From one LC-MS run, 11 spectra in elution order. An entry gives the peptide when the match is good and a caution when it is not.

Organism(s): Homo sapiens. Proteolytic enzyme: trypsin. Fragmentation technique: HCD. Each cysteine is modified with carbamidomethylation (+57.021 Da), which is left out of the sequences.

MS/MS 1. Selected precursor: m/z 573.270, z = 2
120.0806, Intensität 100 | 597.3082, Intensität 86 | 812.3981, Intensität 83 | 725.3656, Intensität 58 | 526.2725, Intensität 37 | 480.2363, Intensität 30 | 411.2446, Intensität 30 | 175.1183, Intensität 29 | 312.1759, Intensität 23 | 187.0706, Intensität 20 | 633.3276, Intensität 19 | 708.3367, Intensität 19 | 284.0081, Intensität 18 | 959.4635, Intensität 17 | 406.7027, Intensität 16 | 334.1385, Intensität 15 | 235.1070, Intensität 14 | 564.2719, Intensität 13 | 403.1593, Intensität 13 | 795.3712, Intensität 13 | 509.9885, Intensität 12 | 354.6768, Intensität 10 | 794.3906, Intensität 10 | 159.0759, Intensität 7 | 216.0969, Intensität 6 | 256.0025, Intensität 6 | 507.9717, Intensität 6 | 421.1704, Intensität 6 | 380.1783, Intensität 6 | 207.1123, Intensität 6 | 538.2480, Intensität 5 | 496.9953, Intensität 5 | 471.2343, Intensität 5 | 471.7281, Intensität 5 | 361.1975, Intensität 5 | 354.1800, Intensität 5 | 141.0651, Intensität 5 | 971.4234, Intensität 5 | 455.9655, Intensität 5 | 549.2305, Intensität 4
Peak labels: y1 (175.1183) | y2 (312.1759) | y3 (411.2446) | y4 (526.2725) | y5 (597.3082) | y6 (725.3656) | y7 (812.3981) | y7^2 (406.7027) | y8 (959.4635) | y8^2 (480.2363) | b2 (187.0706) | b3 (334.1385) | b4 (421.1704) | b5 (549.2305) | b9 (971.4234) | y6-17 (708.3367) | y6-18^2 (354.1800) | y6-17^2 (354.6768) | y7-18 (794.3906) | y7-17 (795.3712) | y8-18^2 (471.2343) | y8-17^2 (471.7281) | b4-18 (403.1593) | a2 (159.0759) | int SF-28 (207.1123) | int SQ (216.0969) | int SF (235.1070) | Imm-F (120.0806)
Candidates:
- (ac)-GSFSQADVHR	likely
- ADFSQADVHR	unlikely
The evidence is split between these peptides.

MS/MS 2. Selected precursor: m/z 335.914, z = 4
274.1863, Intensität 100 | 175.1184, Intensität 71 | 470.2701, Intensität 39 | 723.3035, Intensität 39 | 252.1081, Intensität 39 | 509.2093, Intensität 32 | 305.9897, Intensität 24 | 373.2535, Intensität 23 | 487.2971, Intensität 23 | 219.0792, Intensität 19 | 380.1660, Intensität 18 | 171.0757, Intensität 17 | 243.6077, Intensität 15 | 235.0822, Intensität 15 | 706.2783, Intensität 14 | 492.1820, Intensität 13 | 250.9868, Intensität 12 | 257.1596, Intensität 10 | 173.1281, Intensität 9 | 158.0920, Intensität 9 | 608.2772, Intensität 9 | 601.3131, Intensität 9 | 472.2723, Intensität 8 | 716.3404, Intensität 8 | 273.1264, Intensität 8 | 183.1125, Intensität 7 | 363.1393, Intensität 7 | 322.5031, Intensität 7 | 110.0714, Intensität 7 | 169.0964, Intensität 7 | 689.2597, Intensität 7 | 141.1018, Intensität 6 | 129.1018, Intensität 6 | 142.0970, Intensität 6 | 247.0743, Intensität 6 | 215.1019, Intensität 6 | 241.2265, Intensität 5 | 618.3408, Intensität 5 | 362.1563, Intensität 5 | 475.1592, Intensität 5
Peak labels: y1 (175.1184) | y2 (274.1863) | y3 (373.2535) | y4 (487.2971) | y5 (618.3408) | b2 (252.1081) | b3 (380.1660) | b4 (509.2093) | b5 (608.2772) | b6 (723.3035) | b6^2 (362.1563) | y1-17 (158.0920) | y2-17 (257.1596) | y4-17 (470.2701) | y5-17 (601.3131) | y6-17 (716.3404) | b2-17 (235.0822) | b3-17 (363.1393) | b4-17 (492.1820) | b6-17 (706.2783) | int VD (215.1019) | int DM-28 (219.0792) | int DM (247.0743) | Imm-H (110.0714)
Candidates:
- NHQEVDMNVVR	confident

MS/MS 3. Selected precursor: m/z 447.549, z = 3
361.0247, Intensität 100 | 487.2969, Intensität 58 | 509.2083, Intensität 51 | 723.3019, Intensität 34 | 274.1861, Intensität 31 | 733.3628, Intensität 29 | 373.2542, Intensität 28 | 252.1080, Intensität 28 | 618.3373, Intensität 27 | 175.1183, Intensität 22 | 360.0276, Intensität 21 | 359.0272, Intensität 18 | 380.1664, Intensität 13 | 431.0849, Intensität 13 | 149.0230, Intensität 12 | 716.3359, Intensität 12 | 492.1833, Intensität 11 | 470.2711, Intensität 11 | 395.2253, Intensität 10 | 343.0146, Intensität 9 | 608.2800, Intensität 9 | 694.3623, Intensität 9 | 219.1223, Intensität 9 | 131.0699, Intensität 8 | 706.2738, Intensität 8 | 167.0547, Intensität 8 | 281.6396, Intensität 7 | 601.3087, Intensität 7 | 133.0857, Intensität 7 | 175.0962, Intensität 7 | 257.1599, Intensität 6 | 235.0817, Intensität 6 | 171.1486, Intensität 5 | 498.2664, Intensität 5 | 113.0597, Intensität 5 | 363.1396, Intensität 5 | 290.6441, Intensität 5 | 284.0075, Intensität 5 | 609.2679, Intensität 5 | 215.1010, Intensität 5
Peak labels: y1 (175.1183) | y2 (274.1861) | y3 (373.2542) | y4 (487.2969) | y5 (618.3373) | y6 (733.3628) | b2 (252.1080) | b3 (380.1664) | b4 (509.2083) | b5 (608.2800) | b6 (723.3019) | y2-17 (257.1599) | y4-17 (470.2711) | y5-17 (601.3087) | y6-17 (716.3359) | b2-17 (235.0817) | b3-17 (363.1396) | b4-17 (492.1833) | b6-17 (706.2738) | int VD (215.1010)
Candidates:
- NHQEVDMNVVR	confident

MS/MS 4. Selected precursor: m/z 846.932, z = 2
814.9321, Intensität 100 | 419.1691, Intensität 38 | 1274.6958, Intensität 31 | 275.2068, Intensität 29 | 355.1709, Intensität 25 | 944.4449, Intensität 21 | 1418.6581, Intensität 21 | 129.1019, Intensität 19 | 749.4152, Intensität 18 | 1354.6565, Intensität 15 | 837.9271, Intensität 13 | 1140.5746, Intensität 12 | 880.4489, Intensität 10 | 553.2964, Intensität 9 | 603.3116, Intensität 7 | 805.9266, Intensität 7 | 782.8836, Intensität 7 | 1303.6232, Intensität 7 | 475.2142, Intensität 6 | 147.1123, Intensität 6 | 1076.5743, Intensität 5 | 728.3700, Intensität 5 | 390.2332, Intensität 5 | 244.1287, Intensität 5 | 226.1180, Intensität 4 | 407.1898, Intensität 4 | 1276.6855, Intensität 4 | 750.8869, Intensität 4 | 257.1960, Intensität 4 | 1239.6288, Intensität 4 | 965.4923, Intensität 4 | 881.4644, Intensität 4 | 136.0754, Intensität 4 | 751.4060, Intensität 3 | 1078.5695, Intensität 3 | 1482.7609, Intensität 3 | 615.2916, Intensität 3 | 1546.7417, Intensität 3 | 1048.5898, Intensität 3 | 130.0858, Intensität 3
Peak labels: y1 (147.1123) | y2 (275.2068) | y3 (390.2332) | y4 (553.2964) | y6 (749.4152) | y8 (965.4923) | y9 (1078.5695) | y11 (1274.6958) | b3 (419.1691) | b5 (615.2916) | b6 (728.3700) | b8 (944.4449) | b10 (1140.5746) | b11 (1303.6232) | b12 (1418.6581) | b13 (1546.7417) | y1-18 (129.1019) | y1-17 (130.0858) | y2-18 (257.1960) | b3-64 (355.1709) | b7-64 (751.4060) | b8-64 (880.4489) | b10-64 (1076.5743) | b11-64 (1239.6288) | b12-64 (1354.6565) | b13-64 (1482.7609) | p-64^2 (814.9321) | p-18^2 (837.9271) | int DK (244.1287) | int YDK (407.1898) | int PVYD (475.2142) | int PVYDK (603.3116) | Imm-Y (136.0754)
Candidates:
- RM(ox)DPVLSEPVYDKK	confident

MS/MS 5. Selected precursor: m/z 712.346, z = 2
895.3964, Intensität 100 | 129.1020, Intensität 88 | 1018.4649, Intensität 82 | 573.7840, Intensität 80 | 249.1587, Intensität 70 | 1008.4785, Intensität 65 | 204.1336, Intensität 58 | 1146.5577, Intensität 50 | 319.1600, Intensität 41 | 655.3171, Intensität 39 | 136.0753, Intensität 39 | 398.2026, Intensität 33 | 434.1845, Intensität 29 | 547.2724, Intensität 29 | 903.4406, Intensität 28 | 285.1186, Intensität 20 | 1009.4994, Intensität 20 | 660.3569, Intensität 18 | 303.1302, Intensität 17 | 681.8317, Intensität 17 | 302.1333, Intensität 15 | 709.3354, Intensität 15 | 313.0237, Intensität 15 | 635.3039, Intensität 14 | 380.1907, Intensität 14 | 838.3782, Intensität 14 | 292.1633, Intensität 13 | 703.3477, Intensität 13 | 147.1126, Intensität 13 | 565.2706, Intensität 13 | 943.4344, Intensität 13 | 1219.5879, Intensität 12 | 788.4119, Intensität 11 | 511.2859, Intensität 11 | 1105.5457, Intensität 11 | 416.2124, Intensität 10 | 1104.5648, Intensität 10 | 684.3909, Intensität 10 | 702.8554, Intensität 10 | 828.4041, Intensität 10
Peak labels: y1 (147.1126) | y2 (204.1336) | y3 (319.1600) | y4 (434.1845) | y5 (547.2724) | y6 (660.3569) | y7 (788.4119) | y8 (903.4406) | y9 (1018.4649) | y10 (1146.5577) | y10^2 (573.7840) | y11^2 (655.3171) | b5 (635.3039) | b9 (1104.5648) | b10 (1219.5879) | y1-18 (129.1020) | y3-17 (302.1333) | y10-17^2 (565.2706) | a2 (249.1587) | p-18^2 (702.8554) | p-17^2 (703.3477) | int YK (292.1633) | Imm-Y (136.0753)
Candidates:
- LYKDDQLLDDGK picked at isotope +1	probable

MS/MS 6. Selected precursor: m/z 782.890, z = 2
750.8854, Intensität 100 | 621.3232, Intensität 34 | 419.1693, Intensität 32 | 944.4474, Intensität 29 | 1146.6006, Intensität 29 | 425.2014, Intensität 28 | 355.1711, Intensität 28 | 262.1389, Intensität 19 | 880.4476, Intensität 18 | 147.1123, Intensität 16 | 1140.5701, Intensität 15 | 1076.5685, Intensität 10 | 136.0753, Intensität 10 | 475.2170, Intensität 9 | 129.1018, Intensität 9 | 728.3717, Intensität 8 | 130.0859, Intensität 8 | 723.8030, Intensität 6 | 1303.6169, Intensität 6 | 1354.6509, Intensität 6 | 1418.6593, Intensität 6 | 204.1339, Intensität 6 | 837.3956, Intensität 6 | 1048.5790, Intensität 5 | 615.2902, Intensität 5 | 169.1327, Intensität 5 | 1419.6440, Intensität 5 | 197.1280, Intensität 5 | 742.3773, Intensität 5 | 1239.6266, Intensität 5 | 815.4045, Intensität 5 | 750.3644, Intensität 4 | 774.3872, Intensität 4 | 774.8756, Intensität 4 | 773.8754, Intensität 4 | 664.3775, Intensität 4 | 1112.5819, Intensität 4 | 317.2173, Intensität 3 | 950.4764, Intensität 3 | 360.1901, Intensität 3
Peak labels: y1 (147.1123) | y2 (262.1389) | y3 (425.2014) | y5 (621.3232) | y6 (750.3644) | y7 (837.3956) | y8 (950.4764) | y10 (1146.6006) | b3 (419.1693) | b5 (615.2902) | b6 (728.3717) | b7 (815.4045) | b8 (944.4474) | b10 (1140.5701) | b12 (1418.6593) | y1-18 (129.1018) | y1-17 (130.0859) | b3-64 (355.1711) | b6-64 (664.3775) | b8-64 (880.4476) | b10-64 (1076.5685) | b11-64 (1239.6266) | b12-64 (1354.6509) | p-64^2 (750.8854) | p-18^2 (773.8754) | int PV-28 (169.1327) | int PV (197.1280) | int PVY (360.1901) | int PVYD (475.2170) | Imm-Y (136.0753)
Candidates:
- RM(ox)DPVLSEPVYDK	probable

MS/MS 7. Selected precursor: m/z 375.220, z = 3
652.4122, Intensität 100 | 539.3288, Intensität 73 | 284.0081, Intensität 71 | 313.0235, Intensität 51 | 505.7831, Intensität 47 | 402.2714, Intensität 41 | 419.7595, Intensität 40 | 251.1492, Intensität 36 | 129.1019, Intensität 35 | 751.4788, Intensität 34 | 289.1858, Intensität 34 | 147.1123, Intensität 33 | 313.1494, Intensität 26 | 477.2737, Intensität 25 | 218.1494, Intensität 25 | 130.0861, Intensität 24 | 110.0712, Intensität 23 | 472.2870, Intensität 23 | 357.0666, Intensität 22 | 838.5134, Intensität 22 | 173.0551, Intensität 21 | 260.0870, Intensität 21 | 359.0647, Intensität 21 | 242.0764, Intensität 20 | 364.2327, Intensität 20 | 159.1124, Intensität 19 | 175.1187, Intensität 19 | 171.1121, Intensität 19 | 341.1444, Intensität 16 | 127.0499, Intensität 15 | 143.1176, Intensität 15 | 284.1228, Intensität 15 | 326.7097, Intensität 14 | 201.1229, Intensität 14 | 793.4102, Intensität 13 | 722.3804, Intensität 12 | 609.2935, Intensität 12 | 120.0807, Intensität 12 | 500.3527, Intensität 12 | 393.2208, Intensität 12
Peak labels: y1 (147.1123) | y2 (218.1494) | y3 (289.1858) | y4 (402.2714) | y5 (539.3288) | y6 (652.4122) | y6^2 (326.7097) | y7 (751.4788) | y8 (838.5134) | y8^2 (419.7595) | y9^2 (477.2737) | y10^2 (505.7831) | b2 (171.1121) | b7 (722.3804) | y1-18 (129.1019) | y1-17 (130.0861) | y2-17 (201.1229) | a2 (143.1176) | int GN(deam) (173.0551) | int GN(deam)S-18 (242.0764) | int LH (251.1492) | int GN(deam)S (260.0870) | int LHL (364.2327) | int HLAA (393.2208) | Imm-H (110.0712)
Candidates:
- LGN(deam)SVLHLAAK	confident

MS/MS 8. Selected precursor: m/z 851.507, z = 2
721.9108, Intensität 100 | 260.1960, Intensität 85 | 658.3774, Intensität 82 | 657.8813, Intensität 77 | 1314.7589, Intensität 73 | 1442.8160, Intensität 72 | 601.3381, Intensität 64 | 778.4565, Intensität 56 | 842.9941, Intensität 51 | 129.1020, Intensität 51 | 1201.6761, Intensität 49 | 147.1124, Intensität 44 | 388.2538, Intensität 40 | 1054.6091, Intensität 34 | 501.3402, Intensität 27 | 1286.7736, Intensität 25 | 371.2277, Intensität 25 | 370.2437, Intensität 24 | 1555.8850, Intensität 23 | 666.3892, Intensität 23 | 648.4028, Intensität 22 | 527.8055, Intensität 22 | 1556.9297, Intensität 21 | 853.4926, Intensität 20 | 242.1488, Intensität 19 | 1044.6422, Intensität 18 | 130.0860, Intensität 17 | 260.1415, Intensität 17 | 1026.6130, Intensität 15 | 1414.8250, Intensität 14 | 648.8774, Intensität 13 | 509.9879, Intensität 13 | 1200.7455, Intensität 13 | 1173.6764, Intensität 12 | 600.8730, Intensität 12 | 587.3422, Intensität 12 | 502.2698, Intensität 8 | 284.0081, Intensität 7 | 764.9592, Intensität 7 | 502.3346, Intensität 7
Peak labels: y1 (147.1124) | y2 (260.1960) | y3 (388.2538) | y4 (501.3402) | y5 (648.4028) | y9 (1044.6422) | y10 (1200.7455) | y10^2 (600.8730) | b2 (260.1415) | b4 (502.2698) | b5 (658.3774) | b9 (1054.6091) | b9^2 (527.8055) | b10 (1201.6761) | b10^2 (601.3381) | b11 (1314.7589) | b11^2 (657.8813) | b12 (1442.8160) | b12^2 (721.9108) | b13 (1555.8850) | b13^2 (778.4565) | y1-18 (129.1020) | y1-17 (130.0860) | y3-18 (370.2437) | y3-17 (371.2277) | b11-18^2 (648.8774) | a9 (1026.6130) | a10 (1173.6764) | a12 (1414.8250) | p-17^2 (842.9941) | int LQ (242.1488)
Candidates:
- MKIERPVTVFLQLK	confident

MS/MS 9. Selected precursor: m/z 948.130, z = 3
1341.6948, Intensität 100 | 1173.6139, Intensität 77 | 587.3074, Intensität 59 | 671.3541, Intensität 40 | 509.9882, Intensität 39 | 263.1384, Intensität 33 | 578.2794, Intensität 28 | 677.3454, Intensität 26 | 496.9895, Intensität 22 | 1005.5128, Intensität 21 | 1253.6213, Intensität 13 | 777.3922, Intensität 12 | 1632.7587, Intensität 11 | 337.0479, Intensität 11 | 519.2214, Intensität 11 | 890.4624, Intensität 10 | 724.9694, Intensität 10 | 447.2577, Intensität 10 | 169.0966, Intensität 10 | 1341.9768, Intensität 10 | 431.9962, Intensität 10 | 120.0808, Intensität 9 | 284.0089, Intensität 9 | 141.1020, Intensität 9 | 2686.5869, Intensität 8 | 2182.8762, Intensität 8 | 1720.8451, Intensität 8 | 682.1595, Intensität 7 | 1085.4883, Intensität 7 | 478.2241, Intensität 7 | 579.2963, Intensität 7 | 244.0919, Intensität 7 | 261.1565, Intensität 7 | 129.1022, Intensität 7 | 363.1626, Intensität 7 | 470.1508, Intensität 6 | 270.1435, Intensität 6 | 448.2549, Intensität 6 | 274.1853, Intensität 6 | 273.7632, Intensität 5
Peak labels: y2 (261.1565) | y5 (578.2794) | y6 (677.3454) | y9 (1005.5128) | y11 (1173.6139) | y11^2 (587.3074) | y13 (1341.6948) | y13^2 (671.3541) | b12 (1085.4883) | y1-18 (129.1022) | b3-18 (244.0919) | b6-18 (519.2214) | int PA-28 (141.1020) | int PA (169.0966) | int TPA (270.1435) | int SAGF (363.1626) | Imm-F (120.0808)
Candidates:
- SSSAGFSFGTGVIN(deam)STPAPANTIVTSENK	possible
- SSSAGFSFGTGVINSTPAPANTIVTSENK picked at isotope +1	unlikely
Deamidation and a 13C precursor both add about 1 Da.

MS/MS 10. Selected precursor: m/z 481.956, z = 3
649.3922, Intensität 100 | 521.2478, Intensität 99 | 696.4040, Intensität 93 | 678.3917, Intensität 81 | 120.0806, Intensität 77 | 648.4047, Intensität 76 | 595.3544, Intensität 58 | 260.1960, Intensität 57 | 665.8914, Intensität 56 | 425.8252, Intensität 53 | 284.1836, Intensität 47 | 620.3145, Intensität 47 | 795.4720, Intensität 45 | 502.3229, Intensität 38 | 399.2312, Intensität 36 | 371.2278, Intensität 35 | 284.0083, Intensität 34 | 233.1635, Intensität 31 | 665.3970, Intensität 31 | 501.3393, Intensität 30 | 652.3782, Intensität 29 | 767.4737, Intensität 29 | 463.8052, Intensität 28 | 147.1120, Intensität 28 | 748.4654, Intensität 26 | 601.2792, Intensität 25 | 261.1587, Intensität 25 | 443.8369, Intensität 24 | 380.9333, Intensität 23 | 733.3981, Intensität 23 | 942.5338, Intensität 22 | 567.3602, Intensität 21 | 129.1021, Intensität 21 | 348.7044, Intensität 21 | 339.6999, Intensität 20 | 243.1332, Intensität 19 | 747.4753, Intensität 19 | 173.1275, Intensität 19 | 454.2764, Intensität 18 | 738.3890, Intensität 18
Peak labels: y1 (147.1120) | y2 (260.1960) | y4 (502.3229) | y5 (649.3922) | y6 (748.4654) | y11^2 (665.8914) | b2 (243.1332) | b3 (399.2312) | b5 (595.3544) | b6 (696.4040) | b6^2 (348.7044) | b7 (795.4720) | b8 (942.5338) | y1-18 (129.1021) | y3-18 (371.2278) | b6-18 (678.3917) | b6-18^2 (339.6999) | a5 (567.3602) | a7 (767.4737) | int FL-28 (233.1635) | int FL (261.1587) | int RPVT (454.2764) | Imm-F (120.0806)
Candidates:
- IERPVTVFLQ(deam)LK	probable
- IERPVTVFLQLK picked at isotope +1	unlikely
Deamidation and a 13C precursor both add about 1 Da.

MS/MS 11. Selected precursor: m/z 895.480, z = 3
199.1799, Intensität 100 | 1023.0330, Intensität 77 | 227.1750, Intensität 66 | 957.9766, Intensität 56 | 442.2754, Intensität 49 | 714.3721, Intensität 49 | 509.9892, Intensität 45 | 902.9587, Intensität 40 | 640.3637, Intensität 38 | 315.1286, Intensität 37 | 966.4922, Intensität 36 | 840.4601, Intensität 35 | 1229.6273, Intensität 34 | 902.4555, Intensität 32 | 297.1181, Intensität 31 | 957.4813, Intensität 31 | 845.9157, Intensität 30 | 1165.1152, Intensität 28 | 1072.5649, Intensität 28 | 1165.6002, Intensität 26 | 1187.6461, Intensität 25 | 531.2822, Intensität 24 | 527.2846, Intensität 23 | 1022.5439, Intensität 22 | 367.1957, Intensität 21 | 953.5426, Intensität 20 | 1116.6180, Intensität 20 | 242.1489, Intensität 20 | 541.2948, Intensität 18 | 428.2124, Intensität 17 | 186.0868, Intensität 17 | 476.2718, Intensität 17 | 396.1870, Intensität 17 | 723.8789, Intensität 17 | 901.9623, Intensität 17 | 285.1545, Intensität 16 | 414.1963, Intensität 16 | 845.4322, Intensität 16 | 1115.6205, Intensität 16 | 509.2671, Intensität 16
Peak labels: y4 (476.2718) | y7 (840.4601) | y8 (953.5426) | y9 (1116.6180) | y10 (1187.6461) | y13^2 (723.8789) | y15^2 (845.9157) | y16^2 (902.4555) | y17^2 (966.4922) | y18^2 (1023.0330) | y19^2 (1072.5649) | y21^2 (1165.1152) | y22^2 (1229.6273) | b2 (227.1750) | b5 (541.2948) | b6 (640.3637) | y17-18^2 (957.4813) | y17-17^2 (957.9766) | a2 (199.1799) | int GQ (186.0868) | int IQ (242.1489) | int GQV (285.1545) | int EGQ-18 (297.1181) | int EGQ (315.1286) | int EGQV (414.1963) | int LEGQ (428.2124) | y16^2 13C (902.9587)
Candidates:
- LLEGQVIQLEDGTTAYIHQVTVQ(deam)K	probable